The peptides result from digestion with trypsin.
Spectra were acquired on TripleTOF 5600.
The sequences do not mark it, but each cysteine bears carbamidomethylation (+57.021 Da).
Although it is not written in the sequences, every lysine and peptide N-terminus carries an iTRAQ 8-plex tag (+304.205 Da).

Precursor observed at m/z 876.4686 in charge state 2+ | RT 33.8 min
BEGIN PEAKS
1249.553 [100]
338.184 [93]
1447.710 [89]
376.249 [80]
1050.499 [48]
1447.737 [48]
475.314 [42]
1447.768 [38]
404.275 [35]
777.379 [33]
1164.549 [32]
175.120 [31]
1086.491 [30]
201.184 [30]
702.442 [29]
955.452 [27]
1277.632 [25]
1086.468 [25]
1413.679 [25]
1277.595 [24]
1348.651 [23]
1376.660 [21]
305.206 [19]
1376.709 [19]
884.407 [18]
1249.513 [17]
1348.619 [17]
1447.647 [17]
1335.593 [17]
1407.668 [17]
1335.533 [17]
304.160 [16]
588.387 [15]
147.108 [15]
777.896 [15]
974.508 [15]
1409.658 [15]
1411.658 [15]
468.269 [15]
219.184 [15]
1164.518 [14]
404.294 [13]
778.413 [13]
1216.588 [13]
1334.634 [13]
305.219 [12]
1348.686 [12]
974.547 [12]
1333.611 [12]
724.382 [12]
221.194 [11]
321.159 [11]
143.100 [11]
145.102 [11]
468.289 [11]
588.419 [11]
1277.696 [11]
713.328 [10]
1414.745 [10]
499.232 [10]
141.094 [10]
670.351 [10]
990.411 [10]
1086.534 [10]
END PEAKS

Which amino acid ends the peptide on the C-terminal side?
R, that is, arginine.

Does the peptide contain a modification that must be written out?
Nope.

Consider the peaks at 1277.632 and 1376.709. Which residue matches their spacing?
A gap of 99.077 fits valine (V), residue mass 99.068.

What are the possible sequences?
{"AVLNPLCQVDYR": "99%"}

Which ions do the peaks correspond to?
* 175.120 = y_1
* 321.159 = y_2-17
* 338.184 = y_2
* 376.249 = b_1
* 475.314 = b_2
* 499.232 = internal PLCQ
* 702.442 = b_4
* 713.328 = internal PLCQVD
* 1050.499 = y_8
* 1164.549 = y_9
* 1277.632 = y_10
* 1376.709 = y_11
* 1414.745 = b_10

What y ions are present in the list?
y1, y2, y8, y9, y10 and y11.

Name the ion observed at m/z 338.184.
Assignment for m/z 338.184: y_2, i.e. the last 2 residues (YR), charge 1+.

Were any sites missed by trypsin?
Zero missed sites.

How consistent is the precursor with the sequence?
Calculation gives m/z 876.4744, hence an error of -6.6 ppm.